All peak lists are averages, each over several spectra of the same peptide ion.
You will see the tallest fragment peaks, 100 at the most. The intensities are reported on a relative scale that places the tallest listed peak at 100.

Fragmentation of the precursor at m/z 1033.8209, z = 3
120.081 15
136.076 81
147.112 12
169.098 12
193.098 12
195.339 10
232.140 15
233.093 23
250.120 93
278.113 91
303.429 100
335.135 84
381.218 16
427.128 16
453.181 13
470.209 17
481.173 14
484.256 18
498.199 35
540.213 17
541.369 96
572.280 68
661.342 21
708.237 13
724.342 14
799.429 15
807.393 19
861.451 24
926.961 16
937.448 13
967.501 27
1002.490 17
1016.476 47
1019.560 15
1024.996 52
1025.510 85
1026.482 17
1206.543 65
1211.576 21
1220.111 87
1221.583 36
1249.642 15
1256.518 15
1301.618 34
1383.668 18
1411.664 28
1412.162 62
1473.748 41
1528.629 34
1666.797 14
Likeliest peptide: NYGYYPDNFLHNQPEIDVIRPEFSTA (confidence 90%)
Modifications: none
Formula: C142H199N35O44
Matched intensity: 44%
Stretches of unproven order: N1-Y2, P6-L10, H11-Q13, P14-D17, V18-I19, R20-F23, S24-A26
Peak identities: 120.081 is immonium F, 136.076 is immonium Y, 250.120 is a(2), 278.113 is b(2), 335.135 is b(3), 470.209 is a(4), 481.173 is b(4)-NH3, 498.199 is b(4), 724.342 is internal PDNFLH, 807.393 is y(7), 926.961 is y(16)++, 1019.560 is y(9), 1211.576 is y(21)-NH3++, 1220.111 is y(21)++, 1301.618 is y(22)++, 1411.664 is b(23)++, 1412.162 is b(23)++ M+1, 1473.748 is y(13)

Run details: Species of origin: Escherichia coli. Precursor fragmentation: HCD.